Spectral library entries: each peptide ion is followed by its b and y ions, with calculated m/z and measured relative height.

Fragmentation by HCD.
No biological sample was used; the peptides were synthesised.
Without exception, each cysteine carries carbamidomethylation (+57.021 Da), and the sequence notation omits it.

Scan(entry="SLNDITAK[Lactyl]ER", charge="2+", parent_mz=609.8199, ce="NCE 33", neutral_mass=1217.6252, peaks=[(175.119,9,"y1"),(201.123,24,"b2"),(304.162,6,"y2"),(315.166,6,"b3"),(338.685,1,"y5++"),(430.193,18,"b4"),(504.278,11,"y3"),(543.277,1,"b5"),(575.315,25,"y4"),(644.325,1,"b6"),(676.362,100,"y5"),(715.362,1,"b7"),(789.446,31,"y6"),(904.473,32,"y7"),(1018.516,54,"y8")])

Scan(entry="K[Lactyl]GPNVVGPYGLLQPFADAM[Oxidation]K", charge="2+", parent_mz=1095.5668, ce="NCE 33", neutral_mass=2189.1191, peaks=[(147.113,27,"y1"),(258.145,31,"b2"),(294.148,24,"y2"),(365.185,34,"y3"),(469.241,42,"b4"),(480.212,21,"y4"),(568.309,80,"b5"),(667.377,38,"b6"),(724.399,10,"b7"),(795.371,100,"y7"),(1036.513,13,"y9"),(1523.756,18,"y14")])

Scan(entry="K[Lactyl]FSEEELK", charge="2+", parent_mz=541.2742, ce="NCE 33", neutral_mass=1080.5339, peaks=[(147.113,50,"y1"),(260.197,100,"y2"),(348.192,6,"b2"),(389.239,34,"y3"),(435.224,3,"b3"),(564.266,7,"b4")])

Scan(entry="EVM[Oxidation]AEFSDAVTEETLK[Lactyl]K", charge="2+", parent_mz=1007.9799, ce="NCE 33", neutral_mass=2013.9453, peaks=[(147.113,62,"y1"),(347.229,65,"y2"),(376.154,61,"b3"),(447.191,34,"b4"),(460.313,28,"y3"),(561.361,38,"y4"),(690.403,27,"y5"),(920.494,96,"y7"),(1019.562,31,"y8"),(1090.599,23,"y9"),(1205.626,36,"y10"),(1292.658,87,"y11"),(1439.726,100,"y12"),(1568.769,24,"y13"),(1639.806,25,"y14")])

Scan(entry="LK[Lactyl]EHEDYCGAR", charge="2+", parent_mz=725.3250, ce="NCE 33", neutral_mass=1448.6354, peaks=[(175.119,100,"y1"),(303.178,36,"y3"),(314.207,81,"b2"),(443.250,27,"b3")])

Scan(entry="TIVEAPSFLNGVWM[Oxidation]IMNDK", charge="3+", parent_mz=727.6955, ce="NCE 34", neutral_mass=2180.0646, peaks=[(147.113,100,"y1"),(215.139,64,"b2"),(314.207,78,"b3"),(376.183,70,"y3"),(443.250,46,"b4"),(507.223,60,"y4")])

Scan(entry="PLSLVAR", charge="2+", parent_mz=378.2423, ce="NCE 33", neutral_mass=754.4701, peaks=[(175.119,71,"y1"),(211.144,14,"b2"),(246.156,7,"y2"),(298.176,3,"b3"),(345.224,10,"y3"),(458.309,15,"y4"),(545.341,100,"y5"),(658.425,59,"y6")])

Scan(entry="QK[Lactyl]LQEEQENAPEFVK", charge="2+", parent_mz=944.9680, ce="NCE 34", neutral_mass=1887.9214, peaks=[(147.113,40,"y1"),(246.181,12,"y2"),(329.182,54,"b2"),(393.250,25,"y3"),(442.266,28,"b3"),(522.292,8,"y4"),(619.345,100,"y5"),(690.382,24,"y6"),(804.425,22,"y7"),(933.468,18,"y8"),(1061.526,10,"y9"),(1190.569,28,"y10"),(1319.611,26,"y11"),(1447.670,17,"y12"),(1560.754,28,"y13")])

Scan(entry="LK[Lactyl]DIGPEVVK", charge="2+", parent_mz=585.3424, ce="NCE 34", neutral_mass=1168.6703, peaks=[(147.113,46,"y1"),(246.181,13,"y2"),(314.207,31,"b2"),(345.250,9,"y3"),(371.229,3,"y7++"),(429.234,36,"b3"),(474.292,3,"y4"),(528.800,7,"y9++"),(571.345,13,"y5"),(599.340,3,"b5"),(628.366,54,"y6"),(696.393,7,"b6"),(741.451,37,"y7"),(825.435,7,"b7"),(856.477,100,"y8"),(1056.594,22,"y9")])

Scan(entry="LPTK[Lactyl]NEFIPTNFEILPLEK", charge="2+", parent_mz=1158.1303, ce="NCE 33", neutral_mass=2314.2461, peaks=[(147.113,9,"y1"),(211.144,21,"b2"),(276.155,18,"y2"),(312.192,7,"b3"),(389.239,6,"y3"),(486.292,100,"y4"),(512.308,8,"b4"),(599.376,24,"y5"),(626.351,10,"b5"),(712.460,7,"y6"),(737.882,7,"b12++"),(755.393,14,"b6"),(841.503,3,"y7"),(902.462,30,"b7"),(988.571,6,"y8"),(1015.546,36,"b8"),(1300.715,52,"y11"),(1327.689,4,"b11"),(1413.799,9,"y12"),(1560.867,5,"y13"),(1803.953,3,"y15")])

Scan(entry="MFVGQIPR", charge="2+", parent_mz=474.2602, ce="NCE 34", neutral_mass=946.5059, peaks=[(175.119,20,"y1"),(257.161,3,"y4++"),(272.172,19,"y2"),(279.116,29,"b2"),(378.185,2,"b3"),(385.256,6,"y3"),(513.314,5,"y4"),(570.336,88,"y5"),(669.404,100,"y6"),(816.473,31,"y7")])

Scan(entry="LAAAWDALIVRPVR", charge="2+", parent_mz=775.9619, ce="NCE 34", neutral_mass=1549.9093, peaks=[(175.119,46,"y1"),(185.128,27,"b2"),(256.166,31,"b3"),(327.203,11,"b4"),(371.240,20,"y3"),(462.311,100,"y8++"),(612.864,9,"y10++"),(628.309,7,"b6"),(648.383,9,"y11++"),(683.901,16,"y12++"),(719.420,10,"y13++"),(739.494,7,"y6"),(852.578,4,"y7"),(923.615,11,"y8"),(925.514,5,"b9"),(1038.642,13,"y9"),(1224.721,7,"y10"),(1295.758,4,"y11"),(1376.805,11,"b13")])

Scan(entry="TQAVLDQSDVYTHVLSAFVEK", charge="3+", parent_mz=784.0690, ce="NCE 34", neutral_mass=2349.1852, peaks=[(147.113,17,"y1"),(230.114,100,"b2"),(276.155,17,"y2"),(301.151,93,"b3"),(375.224,15,"y3"),(400.219,13,"b4"),(513.303,3,"b5"),(515.290,6,"y9++"),(522.292,13,"y4"),(565.814,2,"y10++"),(593.329,7,"y5"),(647.346,3,"y11++"),(680.361,17,"y6"),(754.393,7,"y13++"),(756.389,4,"b7"),(793.445,22,"y7"),(797.909,7,"y14++"),(861.938,5,"y15++"),(879.439,2,"b16++"),(892.514,19,"y8"),(919.452,16,"y16++"),(958.448,3,"b9"),(975.994,18,"y17++"),(1025.528,8,"y18++"),(1029.573,38,"y9"),(1061.047,7,"y19++"),(1130.620,21,"y10"),(1293.684,23,"y11"),(1392.752,6,"y12"),(1507.779,7,"y13"),(1594.811,8,"y14"),(1837.897,3,"y16")])

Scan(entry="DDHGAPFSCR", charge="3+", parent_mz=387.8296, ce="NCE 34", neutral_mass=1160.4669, peaks=[(168.078,2,"y2++"),(175.119,38,"y1"),(211.594,1,"y3++"),(231.061,1,"b2"),(248.593,1,"b5++"),(297.119,4,"b6++"),(333.655,2,"y5++"),(335.150,20,"y2"),(368.120,16,"b3"),(369.174,1,"y6++"),(422.182,100,"y3"),(425.142,53,"b4"),(496.179,68,"b5"),(569.250,36,"y4"),(593.231,5,"b6"),(666.303,3,"y5"),(794.361,1,"y7")])